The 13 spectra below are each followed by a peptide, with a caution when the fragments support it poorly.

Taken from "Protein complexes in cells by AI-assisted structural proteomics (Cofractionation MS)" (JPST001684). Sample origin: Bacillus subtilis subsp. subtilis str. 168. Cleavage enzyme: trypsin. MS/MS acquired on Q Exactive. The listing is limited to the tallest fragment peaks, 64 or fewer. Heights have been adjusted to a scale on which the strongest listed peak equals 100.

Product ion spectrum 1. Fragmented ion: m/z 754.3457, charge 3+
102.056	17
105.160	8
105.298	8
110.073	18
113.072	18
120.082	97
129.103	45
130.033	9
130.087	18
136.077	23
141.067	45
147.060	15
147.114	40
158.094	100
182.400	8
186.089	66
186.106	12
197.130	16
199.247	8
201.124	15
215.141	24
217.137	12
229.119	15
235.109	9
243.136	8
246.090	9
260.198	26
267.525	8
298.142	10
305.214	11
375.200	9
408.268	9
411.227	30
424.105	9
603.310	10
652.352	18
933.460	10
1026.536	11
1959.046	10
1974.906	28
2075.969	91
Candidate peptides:
- NATGDEERDFTEMLC[+71.0371]AFLK, probability 90%
Matched peaks: 102.056 (imm E), 120.082 (imm F), 129.103 (y1-H2O), 130.087 (y1-NH3), 147.114 (y1), 158.094 (a2), 186.089 (b2), 246.090 (C[+71.0371]A internal), 260.198 (y2), 652.352 (y5), 1974.906 (y16), 2075.969 (y17)

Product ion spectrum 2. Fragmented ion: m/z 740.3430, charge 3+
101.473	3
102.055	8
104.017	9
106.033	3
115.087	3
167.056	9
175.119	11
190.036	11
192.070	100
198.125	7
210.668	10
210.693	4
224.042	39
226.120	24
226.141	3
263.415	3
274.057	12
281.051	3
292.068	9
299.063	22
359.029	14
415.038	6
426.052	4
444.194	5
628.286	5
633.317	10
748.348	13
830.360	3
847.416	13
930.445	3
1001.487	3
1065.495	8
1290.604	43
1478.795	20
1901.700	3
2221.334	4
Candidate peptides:
- ASENAEIDVPQAM(ox)VDTELDR, probability 90%
Matched intensity: 26%
Matched peaks: 102.055 (imm E), 175.119 (y1), 444.194 (PQAM(ox) internal), 633.317 (y5), 748.348 (y6), 830.360 (b8), 847.416 (y7), 1001.487 (y9-CH4SO), 1065.495 (y9), 1290.604 (y11)

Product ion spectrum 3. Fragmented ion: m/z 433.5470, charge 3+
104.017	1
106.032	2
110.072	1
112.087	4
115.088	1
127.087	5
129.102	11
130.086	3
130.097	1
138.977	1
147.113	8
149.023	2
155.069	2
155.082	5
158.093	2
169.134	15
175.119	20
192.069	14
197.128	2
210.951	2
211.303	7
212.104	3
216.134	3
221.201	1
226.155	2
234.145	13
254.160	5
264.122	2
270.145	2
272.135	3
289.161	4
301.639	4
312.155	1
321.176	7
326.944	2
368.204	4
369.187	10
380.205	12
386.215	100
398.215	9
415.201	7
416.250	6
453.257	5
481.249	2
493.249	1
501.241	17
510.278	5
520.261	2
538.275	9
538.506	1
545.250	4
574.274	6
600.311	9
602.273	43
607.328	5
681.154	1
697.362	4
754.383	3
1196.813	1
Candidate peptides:
- RPGSM(ox)GPVDPNR, probability 99%
Matched intensity: 72%
Matched peaks: 112.087 (imm R-NH3), 127.087 (PG-CO internal), 155.082 (PG internal), 158.093 (y1-NH3), 169.134 (PV-CO internal), 175.119 (y1), 197.128 (PV internal), 212.104 (PN internal), 254.160 (b2), 264.122 (b5-H2O++), 272.135 (y2-NH3), 289.161 (y2), 301.639 (b6++), 312.155 (PVD internal), 368.204 (y3-H2O), 369.187 (y3-NH3), 380.205 (b4-H2O), 386.215 (y3), 398.215 (b4), 481.249 (b5-CH4SO), 501.241 (y4), 538.275 (b6-CH4SO), 545.250 (b5), 574.274 (a6), 600.311 (y5), 602.273 (b6), 697.362 (y6), 754.383 (y7)

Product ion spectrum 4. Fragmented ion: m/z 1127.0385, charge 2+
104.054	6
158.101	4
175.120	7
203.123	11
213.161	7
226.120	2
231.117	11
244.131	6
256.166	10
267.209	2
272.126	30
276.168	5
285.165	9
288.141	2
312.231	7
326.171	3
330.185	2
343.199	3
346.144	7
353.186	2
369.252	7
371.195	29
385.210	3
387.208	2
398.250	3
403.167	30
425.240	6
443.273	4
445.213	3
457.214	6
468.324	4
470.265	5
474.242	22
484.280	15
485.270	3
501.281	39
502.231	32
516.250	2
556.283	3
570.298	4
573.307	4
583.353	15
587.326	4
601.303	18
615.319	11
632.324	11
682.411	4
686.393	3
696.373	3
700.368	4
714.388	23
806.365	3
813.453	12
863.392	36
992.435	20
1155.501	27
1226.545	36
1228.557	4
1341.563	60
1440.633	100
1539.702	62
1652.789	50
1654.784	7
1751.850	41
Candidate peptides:
- MVDGVVLVVDAYEGC[+71.0371]MPQTR, probability 90%
Matched peaks: 104.054 (imm M), 175.120 (y1), 203.123 (a2), 213.161 (VL internal), 226.120 (PQ internal), 231.117 (b2), 256.166 (GVV internal), 272.126 (VDG internal), 276.168 (y2), 312.231 (VVL internal), 346.144 (b3), 369.252 (GVVL internal), 371.195 (VDGV internal), 385.210 (VVDA internal), 403.167 (b4), 474.242 (a5), 501.281 (y4), 502.231 (b5), 573.307 (a6), 601.303 (b6), 632.324 (y5), 686.393 (a7), 696.373 (b7-H2O), 714.388 (b7), 806.365 (y6), 813.453 (b8), 863.392 (y7), 992.435 (y8), 1155.501 (y9), 1226.545 (y10), 1341.563 (y11), 1440.633 (y12), 1539.702 (y13), 1652.789 (y14), 1751.850 (y15)

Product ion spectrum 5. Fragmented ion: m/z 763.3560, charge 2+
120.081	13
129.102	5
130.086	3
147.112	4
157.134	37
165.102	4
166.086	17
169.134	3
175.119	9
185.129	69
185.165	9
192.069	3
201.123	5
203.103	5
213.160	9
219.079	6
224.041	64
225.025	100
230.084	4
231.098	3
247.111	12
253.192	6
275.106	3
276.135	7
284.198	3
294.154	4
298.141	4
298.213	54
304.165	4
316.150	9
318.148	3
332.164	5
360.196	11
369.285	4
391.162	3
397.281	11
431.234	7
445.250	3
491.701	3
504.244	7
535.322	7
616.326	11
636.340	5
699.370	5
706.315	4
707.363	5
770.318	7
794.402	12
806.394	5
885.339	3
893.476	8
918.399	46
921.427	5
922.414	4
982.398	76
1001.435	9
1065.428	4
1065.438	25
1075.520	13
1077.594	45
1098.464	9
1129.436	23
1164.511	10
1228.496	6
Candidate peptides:
- AILVM(ox)PDTM(ox)SMER, probability 50%
- AILVM(ox)PDTMSM(ox)ER, probability 50%
Positional isomers that this scan does not fully resolve.
Matched peaks for the leading candidate: 157.134 (a2), 175.119 (y1), 185.129 (b2), 298.213 (b3), 304.165 (y2), 360.196 (LVM(ox) internal), 369.285 (a4), 397.281 (b4), 491.701 (y8++), 706.315 (y6-CH4SO), 770.318 (y6), 885.339 (y7), 918.399 (y8-CH4SO), 982.398 (y8), 1065.438 (y9-CH4SO), 1129.436 (y9), 1228.496 (y10)

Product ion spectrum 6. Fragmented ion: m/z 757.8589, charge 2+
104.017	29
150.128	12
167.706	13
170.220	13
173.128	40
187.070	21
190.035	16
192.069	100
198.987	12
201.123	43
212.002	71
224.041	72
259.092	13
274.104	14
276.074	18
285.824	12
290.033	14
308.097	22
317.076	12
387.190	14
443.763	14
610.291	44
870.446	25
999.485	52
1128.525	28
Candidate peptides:
- LSGEEEIFSSNFR, probability 90%
Matched intensity: 36%
Matched peaks: 173.128 (a2), 201.123 (b2), 274.104 (SGE internal), 387.190 (b4), 610.291 (y5), 870.446 (y7), 999.485 (y8), 1128.525 (y9)

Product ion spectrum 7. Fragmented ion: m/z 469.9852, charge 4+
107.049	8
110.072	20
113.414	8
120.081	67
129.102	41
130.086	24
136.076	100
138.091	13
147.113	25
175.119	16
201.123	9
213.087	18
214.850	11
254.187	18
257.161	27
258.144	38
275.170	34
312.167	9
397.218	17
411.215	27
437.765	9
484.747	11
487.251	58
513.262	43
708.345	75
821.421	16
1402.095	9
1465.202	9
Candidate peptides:
- ERLDHGIFGYTTPDQK, probability 90%
Matched intensity: 84%
Matched peaks: 110.072 (imm H), 120.081 (imm F), 129.102 (y1-H2O), 130.086 (y1-NH3), 136.076 (imm Y), 138.091 (y2++), 147.113 (y1), 213.087 (PD internal), 257.161 (y2-H2O), 258.144 (y2-NH3), 275.170 (y2), 411.215 (b7++), 484.747 (b8++), 487.251 (y4), 513.262 (b9++), 708.345 (b6), 821.421 (b7)

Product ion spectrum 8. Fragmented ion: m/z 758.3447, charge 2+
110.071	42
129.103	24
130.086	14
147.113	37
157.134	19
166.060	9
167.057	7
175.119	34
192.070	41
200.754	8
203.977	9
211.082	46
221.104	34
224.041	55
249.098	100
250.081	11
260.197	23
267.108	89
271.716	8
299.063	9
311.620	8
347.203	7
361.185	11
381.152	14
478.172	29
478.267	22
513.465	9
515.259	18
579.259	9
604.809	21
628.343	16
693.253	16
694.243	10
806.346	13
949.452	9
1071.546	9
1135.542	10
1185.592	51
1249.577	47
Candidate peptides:
- EHNDTNILAM(ox)GER, probability 90%
Matched intensity: 55%
Matched peaks: 110.071 (imm H), 175.119 (y1), 249.098 (b2-H2O), 267.108 (b2), 361.185 (y3), 381.152 (b3), 478.172 (b4-H2O), 515.259 (y5-CH4SO), 579.259 (y5), 628.343 (y6-CH4SO), 693.253 (b6-H2O), 694.243 (b6-NH3), 806.346 (b7-H2O), 1071.546 (y10-CH4SO), 1135.542 (y10), 1185.592 (y11-CH4SO), 1249.577 (y11)

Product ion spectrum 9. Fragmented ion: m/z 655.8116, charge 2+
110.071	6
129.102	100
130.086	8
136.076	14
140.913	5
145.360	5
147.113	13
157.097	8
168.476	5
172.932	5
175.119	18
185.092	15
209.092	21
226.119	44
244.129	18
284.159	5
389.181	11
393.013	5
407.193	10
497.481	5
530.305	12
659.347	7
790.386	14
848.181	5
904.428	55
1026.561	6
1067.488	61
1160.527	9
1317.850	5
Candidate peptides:
- DKYNMEQNLR, probability 99%
Matched intensity: 53%
Matched peaks: 136.076 (imm Y), 175.119 (y1), 226.119 (b2-H2O), 244.129 (b2), 389.181 (b3-H2O), 407.193 (b3), 530.305 (y4), 659.347 (y5), 790.386 (y6), 904.428 (y7), 1067.488 (y8)

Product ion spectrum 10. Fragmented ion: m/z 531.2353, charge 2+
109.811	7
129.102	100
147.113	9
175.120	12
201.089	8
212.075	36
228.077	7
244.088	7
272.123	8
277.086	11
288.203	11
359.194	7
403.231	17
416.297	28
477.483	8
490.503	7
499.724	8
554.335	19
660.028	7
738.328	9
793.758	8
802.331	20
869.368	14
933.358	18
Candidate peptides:
- KMSYEM(ox)EK, probability 90%
Matched intensity: 46%
Matched peaks: 129.102 (y1-H2O), 147.113 (y1), 359.194 (y3-CH4SO), 738.328 (y6-CH4SO), 802.331 (y6), 869.368 (y7-CH4SO), 933.358 (y7)

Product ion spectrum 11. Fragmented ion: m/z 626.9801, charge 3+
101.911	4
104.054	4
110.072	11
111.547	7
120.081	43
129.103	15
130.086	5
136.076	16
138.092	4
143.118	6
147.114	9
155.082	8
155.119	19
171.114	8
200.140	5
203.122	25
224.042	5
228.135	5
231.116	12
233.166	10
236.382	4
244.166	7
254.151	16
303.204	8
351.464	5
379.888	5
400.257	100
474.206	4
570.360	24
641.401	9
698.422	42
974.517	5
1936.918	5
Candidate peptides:
- VMEDGFSTSGGLGAGLPGVK, probability 90%
Matched intensity: 75%
Matched peaks: 104.054 (imm M), 120.081 (imm F), 129.103 (y1-H2O), 130.086 (y1-NH3), 143.118 (GL-CO internal), 147.114 (y1), 155.082 (PG internal), 171.114 (GL internal), 203.122 (a2), 228.135 (GGL internal), 231.116 (b2), 254.151 (PGV internal), 303.204 (y3), 400.257 (y4), 570.360 (y6), 641.401 (y7), 698.422 (y8)

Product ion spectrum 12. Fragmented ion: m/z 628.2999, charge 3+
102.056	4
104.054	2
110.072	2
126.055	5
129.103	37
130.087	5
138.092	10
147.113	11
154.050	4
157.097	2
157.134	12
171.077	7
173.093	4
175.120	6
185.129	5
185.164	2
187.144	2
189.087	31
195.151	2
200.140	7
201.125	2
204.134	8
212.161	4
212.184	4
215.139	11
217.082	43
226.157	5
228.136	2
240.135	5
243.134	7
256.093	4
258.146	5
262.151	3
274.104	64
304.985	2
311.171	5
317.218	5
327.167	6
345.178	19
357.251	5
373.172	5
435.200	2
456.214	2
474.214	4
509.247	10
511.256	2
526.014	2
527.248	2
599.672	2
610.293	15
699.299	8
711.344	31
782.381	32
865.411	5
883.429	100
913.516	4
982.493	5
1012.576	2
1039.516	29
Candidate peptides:
- KAFDQGEWRTM(ox)SPASR, probability 90%
Matched intensity: 11%
Matched peaks: 102.056 (imm E), 104.054 (imm M), 175.120 (y1), 200.140 (b2), 262.151 (y2), 610.293 (b10++), 711.344 (y12++)

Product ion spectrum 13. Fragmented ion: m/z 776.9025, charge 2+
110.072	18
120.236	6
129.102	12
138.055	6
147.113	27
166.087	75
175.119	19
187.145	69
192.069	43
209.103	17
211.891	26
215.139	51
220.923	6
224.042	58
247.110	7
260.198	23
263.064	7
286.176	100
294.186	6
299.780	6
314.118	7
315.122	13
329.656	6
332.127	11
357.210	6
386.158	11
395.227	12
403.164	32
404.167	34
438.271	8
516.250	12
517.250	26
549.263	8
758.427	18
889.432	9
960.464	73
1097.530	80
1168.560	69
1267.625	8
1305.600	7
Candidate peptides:
- TIAVAHAEDEEVIR, probability 99%
Matched intensity: 51%
Matched peaks: 110.072 (imm H), 175.119 (y1), 187.145 (a2), 209.103 (AH internal), 215.139 (b2), 286.176 (b3), 438.271 (b5-H2O), 549.263 (y9++), 889.432 (y7), 960.464 (y8), 1097.530 (y9), 1168.560 (y10), 1267.625 (y11)